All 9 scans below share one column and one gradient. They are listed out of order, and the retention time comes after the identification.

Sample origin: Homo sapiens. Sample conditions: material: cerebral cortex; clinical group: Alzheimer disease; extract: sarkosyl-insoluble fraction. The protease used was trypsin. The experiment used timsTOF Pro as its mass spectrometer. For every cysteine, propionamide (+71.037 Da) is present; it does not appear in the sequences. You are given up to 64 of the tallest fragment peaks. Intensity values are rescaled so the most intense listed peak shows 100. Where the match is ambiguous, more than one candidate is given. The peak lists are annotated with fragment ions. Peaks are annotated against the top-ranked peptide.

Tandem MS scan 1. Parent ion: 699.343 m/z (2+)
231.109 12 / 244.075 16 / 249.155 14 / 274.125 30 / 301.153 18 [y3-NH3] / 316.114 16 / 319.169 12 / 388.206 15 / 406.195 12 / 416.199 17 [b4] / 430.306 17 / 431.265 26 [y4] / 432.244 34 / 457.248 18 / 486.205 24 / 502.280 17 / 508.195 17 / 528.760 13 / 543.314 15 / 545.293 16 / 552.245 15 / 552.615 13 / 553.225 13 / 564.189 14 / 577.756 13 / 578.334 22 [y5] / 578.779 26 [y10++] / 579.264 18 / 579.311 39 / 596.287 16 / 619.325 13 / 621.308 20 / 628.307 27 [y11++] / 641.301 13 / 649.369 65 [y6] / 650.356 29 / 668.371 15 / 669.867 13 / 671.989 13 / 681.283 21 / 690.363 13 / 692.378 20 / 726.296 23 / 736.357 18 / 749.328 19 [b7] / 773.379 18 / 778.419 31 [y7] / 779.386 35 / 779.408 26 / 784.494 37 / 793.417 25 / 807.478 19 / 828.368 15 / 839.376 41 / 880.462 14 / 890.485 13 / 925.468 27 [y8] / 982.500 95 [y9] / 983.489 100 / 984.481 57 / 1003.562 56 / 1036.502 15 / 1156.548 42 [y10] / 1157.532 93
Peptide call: AAVCGFEAFINGK 0.90
Elution time: 67.9 minutes

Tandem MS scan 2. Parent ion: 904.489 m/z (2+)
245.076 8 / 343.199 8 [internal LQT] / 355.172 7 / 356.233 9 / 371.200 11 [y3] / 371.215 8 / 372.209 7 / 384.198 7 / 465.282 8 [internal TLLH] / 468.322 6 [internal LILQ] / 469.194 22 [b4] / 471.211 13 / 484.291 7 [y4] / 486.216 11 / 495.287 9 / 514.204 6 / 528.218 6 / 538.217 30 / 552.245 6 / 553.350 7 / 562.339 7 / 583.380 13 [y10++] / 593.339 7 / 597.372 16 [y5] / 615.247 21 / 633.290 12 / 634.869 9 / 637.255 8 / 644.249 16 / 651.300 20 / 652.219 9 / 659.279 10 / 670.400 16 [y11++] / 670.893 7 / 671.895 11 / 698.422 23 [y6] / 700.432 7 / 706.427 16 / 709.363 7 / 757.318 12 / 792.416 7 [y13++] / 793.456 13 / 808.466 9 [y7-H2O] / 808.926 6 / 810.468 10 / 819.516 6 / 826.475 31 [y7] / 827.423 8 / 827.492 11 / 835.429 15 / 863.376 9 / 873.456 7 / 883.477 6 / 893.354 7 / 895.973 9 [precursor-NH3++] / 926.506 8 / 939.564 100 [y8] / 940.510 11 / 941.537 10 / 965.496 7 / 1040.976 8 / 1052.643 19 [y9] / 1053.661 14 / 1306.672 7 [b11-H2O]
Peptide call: (pyro)-QLEDCLILQTLLHSK 0.99
Elution time: 98.9 minutes

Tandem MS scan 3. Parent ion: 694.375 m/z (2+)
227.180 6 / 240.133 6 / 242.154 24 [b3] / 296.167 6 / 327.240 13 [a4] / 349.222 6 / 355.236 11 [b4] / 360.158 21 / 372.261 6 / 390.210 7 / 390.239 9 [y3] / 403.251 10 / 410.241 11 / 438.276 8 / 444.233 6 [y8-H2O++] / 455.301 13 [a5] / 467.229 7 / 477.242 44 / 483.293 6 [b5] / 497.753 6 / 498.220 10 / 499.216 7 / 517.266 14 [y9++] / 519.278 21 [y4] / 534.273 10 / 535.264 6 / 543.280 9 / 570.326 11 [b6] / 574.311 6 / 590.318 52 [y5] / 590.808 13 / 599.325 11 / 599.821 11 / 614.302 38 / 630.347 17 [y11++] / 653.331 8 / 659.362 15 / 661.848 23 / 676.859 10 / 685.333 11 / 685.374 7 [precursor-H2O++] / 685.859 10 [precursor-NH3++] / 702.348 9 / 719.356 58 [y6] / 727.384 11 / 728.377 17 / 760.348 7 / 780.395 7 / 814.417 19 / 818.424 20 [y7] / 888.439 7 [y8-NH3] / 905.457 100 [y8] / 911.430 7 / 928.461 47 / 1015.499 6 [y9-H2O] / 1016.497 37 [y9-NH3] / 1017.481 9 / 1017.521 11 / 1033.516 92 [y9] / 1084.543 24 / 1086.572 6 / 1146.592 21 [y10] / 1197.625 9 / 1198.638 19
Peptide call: AGLLQSVEAEKDK 0.99
Elution time: 35.9 minutes

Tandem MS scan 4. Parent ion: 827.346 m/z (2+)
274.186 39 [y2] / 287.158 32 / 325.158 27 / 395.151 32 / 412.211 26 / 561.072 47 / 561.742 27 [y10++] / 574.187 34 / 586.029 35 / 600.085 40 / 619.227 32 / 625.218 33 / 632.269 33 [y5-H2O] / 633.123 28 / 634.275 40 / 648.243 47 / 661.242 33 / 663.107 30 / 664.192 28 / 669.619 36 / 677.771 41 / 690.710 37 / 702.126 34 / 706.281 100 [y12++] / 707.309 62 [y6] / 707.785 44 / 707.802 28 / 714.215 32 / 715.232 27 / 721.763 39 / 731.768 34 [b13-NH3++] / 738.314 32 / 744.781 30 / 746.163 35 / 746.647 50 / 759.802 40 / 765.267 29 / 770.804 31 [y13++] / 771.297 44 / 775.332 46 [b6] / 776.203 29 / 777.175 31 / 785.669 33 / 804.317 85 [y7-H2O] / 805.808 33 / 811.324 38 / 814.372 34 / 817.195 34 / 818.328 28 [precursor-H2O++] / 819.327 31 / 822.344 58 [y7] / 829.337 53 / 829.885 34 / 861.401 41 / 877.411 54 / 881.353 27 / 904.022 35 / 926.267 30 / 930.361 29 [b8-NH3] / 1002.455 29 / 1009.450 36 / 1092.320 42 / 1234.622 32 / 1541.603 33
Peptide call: IECDDKGDGSCDVR 0.99
Elution time: 15.1 minutes

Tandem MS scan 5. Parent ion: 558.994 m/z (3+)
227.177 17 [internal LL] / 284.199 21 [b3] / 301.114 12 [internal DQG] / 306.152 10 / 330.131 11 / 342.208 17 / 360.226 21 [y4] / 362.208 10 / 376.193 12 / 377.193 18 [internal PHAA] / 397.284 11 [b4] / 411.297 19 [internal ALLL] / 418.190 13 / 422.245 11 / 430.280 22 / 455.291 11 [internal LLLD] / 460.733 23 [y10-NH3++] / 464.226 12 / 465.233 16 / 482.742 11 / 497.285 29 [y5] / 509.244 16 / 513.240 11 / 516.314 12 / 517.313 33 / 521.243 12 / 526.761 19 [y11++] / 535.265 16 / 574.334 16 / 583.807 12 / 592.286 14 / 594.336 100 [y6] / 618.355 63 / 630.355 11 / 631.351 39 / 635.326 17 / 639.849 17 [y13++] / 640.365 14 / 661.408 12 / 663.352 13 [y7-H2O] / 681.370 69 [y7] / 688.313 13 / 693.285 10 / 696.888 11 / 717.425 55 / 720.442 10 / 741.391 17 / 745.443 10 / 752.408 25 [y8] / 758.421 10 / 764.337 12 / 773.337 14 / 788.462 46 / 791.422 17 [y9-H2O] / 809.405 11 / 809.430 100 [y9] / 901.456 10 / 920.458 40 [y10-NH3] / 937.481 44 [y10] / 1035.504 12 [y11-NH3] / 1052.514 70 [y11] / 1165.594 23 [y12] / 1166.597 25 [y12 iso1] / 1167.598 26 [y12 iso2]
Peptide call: VALLLLDQGASPHAAAK 0.99
Probably mixed in: TVEEAENIAVTSGVVR (3+), giving 430.28 is y4, 517.31 is y5, 618.36 is y6, 717.43 is y7, 773.34 is b7, 788.46 is y8
Elution time: 56.5 minutes

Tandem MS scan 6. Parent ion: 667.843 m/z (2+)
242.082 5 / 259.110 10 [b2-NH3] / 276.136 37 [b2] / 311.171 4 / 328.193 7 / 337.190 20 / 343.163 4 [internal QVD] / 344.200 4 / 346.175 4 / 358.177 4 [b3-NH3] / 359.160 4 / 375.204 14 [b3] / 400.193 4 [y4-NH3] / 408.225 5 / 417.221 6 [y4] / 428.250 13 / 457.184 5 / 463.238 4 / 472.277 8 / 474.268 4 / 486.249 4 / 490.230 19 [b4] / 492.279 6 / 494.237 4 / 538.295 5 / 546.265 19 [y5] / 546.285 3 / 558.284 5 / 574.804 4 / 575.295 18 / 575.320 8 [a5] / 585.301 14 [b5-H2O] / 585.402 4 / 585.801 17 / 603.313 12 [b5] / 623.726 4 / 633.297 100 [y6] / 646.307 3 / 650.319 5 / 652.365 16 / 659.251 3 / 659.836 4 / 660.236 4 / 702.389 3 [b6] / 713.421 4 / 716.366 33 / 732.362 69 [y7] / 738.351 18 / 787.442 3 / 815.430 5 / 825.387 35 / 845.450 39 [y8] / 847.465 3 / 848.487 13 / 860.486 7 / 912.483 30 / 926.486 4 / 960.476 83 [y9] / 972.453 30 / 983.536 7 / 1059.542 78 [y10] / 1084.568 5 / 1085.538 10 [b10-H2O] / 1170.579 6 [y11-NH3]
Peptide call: FQVDLVSENAGR 0.99
Elution time: 51.9 minutes

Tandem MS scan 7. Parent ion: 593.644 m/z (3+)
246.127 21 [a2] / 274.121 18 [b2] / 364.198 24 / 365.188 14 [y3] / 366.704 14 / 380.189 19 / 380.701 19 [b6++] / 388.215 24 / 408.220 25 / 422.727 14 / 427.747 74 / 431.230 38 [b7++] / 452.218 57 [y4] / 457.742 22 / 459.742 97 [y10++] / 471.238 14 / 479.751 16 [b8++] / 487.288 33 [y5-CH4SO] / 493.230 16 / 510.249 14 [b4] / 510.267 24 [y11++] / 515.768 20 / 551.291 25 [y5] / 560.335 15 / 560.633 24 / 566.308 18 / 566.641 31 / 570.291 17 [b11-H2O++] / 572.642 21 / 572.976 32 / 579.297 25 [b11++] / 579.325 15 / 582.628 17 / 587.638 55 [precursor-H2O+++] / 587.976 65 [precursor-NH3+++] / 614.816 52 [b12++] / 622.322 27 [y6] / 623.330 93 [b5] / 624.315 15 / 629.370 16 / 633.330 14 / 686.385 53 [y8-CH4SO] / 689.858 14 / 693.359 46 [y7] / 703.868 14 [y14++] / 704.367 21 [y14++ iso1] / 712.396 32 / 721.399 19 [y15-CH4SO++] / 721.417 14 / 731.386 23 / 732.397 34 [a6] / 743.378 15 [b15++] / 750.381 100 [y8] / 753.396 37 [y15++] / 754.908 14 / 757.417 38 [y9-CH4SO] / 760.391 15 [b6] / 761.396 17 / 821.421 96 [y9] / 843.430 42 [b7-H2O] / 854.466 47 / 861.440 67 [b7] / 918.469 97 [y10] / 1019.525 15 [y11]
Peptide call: CVVHIHTPAGAAVSAM(ox)K 0.99
Elution time: 29.7 minutes

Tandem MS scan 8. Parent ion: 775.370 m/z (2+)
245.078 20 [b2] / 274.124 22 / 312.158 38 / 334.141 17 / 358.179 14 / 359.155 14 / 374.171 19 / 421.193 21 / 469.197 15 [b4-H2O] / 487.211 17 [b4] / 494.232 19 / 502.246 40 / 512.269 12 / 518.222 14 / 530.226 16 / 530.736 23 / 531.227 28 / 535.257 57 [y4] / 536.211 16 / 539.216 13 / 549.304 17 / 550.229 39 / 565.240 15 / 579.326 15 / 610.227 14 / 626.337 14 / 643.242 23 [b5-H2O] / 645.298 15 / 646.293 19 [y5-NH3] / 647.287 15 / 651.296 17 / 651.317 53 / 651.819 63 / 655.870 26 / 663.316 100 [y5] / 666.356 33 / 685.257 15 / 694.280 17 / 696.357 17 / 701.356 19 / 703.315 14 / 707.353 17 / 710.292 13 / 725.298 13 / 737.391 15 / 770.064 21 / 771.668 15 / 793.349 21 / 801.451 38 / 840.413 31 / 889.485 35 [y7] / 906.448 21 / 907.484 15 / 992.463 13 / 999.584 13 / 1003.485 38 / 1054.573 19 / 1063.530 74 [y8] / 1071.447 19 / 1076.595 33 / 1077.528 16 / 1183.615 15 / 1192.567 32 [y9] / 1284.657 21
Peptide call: EDLECLIQEQMK 0.99
Elution time: 72.8 minutes

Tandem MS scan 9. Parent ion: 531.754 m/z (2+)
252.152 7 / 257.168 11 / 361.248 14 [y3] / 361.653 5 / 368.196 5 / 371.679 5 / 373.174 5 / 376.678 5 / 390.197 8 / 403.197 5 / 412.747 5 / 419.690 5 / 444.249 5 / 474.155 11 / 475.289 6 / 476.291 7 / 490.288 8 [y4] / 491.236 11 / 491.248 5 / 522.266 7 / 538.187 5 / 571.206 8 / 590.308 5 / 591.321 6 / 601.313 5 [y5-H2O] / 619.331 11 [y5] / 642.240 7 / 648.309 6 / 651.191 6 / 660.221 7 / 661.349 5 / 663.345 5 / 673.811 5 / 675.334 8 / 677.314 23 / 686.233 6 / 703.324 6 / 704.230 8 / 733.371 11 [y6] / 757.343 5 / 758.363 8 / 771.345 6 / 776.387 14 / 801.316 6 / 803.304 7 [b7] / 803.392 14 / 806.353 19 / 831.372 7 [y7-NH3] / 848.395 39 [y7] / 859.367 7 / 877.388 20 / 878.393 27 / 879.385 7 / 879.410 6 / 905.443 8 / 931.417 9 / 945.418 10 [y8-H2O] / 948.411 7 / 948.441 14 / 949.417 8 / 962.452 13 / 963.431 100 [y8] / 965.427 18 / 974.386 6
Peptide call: VDDNEETIK 0.99
Elution time: 12.2 minutes